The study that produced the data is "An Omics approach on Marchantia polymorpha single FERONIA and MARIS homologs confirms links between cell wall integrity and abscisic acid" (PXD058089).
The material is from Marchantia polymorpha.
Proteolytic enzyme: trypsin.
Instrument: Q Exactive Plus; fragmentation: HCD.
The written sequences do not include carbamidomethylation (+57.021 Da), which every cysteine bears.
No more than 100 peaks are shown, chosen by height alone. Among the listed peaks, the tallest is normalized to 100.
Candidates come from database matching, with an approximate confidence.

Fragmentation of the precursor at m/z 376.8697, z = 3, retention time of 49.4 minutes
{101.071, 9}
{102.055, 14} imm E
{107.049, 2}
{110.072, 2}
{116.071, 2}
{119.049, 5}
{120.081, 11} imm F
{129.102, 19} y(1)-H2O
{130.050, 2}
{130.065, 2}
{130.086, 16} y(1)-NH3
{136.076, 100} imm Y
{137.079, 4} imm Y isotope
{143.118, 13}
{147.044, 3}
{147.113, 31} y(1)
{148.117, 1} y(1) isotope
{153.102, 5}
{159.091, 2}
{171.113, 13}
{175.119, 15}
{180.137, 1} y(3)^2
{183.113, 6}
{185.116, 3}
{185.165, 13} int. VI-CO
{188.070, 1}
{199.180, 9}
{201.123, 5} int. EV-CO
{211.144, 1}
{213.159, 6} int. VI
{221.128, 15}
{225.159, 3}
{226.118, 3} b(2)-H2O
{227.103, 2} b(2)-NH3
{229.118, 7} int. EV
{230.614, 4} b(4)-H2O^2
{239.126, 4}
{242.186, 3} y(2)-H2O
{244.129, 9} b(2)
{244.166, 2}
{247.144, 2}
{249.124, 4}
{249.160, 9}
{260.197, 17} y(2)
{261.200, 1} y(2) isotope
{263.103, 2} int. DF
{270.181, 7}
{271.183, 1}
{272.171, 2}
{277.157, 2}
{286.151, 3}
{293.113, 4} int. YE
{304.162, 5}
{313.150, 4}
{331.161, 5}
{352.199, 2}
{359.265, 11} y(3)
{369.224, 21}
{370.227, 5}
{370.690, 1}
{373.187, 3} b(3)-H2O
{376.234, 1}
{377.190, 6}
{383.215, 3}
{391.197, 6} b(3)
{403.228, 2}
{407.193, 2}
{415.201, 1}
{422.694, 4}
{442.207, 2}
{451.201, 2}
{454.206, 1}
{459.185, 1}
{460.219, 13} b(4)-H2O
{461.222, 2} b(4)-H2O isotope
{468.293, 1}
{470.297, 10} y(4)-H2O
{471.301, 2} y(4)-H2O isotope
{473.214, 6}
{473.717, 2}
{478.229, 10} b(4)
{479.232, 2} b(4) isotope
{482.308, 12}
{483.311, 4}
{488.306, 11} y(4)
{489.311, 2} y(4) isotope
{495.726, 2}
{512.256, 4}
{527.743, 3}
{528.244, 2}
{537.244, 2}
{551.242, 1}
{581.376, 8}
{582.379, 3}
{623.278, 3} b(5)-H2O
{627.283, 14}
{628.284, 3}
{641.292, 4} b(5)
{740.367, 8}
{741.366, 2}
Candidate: KDFSYEVIK (prob. 0.99)
PTMs: none
Calculated monoisotopic mass: 1127.5863 Da
Error: +0.9 ppm
Matched intensity: 54%
Backbone bonds with an ion: 7 of 8
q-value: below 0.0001
Likely co-fragmented peptide: YIIIDEAHR, 3+, precursor 377.20. Ions: 175.119: y(1); 383.215: y(3); 512.256: y(4); 627.283: y(5); 740.367: y(6)